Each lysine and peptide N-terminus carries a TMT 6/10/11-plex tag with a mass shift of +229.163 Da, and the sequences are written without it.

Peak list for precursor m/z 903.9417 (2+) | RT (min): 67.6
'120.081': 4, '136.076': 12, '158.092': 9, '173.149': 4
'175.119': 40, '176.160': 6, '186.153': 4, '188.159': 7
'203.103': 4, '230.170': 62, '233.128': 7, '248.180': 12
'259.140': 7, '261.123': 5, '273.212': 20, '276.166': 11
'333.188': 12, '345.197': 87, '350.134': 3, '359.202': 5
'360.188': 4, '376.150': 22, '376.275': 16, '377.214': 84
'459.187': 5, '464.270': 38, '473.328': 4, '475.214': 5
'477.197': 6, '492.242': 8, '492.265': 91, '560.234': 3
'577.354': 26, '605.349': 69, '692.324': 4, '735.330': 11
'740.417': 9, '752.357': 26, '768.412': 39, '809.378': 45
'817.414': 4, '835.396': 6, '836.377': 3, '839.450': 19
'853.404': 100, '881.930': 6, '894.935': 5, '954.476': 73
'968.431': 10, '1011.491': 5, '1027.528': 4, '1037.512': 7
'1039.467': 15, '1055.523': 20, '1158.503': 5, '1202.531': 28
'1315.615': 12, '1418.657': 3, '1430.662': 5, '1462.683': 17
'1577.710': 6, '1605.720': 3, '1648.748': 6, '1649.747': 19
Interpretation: DFIYADTPYDTTR
Posterior probability: 99%
PTMs: only the fixed ones
Formula: C79[13C]4H120N17[15N]O27
Calculated monoisotopic mass: 1805.8675 Da
Precursor mass error: +0.8 ppm
Explained intensity: 83%
Protein match: ADP-ribosylarginine hydrolase CG3568 (CG3568, Q9W4J9)
Location: 291-303
Organism: Drosophila melanogaster
Neutral mass: 1805.869 Da
Marked peaks:
  175.119 y1 +R
  276.166 y2 +T
  377.214 y3 +T
  492.242 y4 +D
  752.357 y6 +PY
  853.404 y7 +T
  968.431 y8 +D
  1039.467 y9 +A
  1202.531 y10 +Y
  1462.683 y12 +FI
  345.197 b1 +D
  492.265 b2 +F
  605.349 b3 +I
  768.412 b4 +Y
  839.450 b5 +A
  954.476 b6 +D
  1055.523 b7 +T
  1430.662 b10 +PYD
  158.092 y1-NH3
  259.140 y2-NH3
  359.202 y3-H2O
  360.188 y3-NH3
  475.214 y4-NH3
  735.330 y6-NH3
  835.396 y7-H2O
  836.377 y7-NH3
  1037.512 b7-H2O
  464.270 a2
  577.354 a3
  740.417 a4
  1027.528 a7
  894.935 prec-H2O^2
  203.103 internal TT
  233.128 internal PY-CO
  261.123 internal PY
  350.134 internal YAD
  376.150 internal PYD
  477.197 internal DTPY
  120.081 immonium F
  136.076 immonium Y
  230.170 tag ion

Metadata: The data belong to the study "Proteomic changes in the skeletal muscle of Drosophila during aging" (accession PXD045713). The sample is from Drosophila melanogaster. Sample conditions: run type: fraction series; strain: w1118; material: thorax (skeletal muscle), male; mixed conditions: age 1 week and 8 weeks; fraction: 12. The digesting enzyme was trypsin. Note that the data were acquired on Orbitrap Fusion with HCD fragmentation.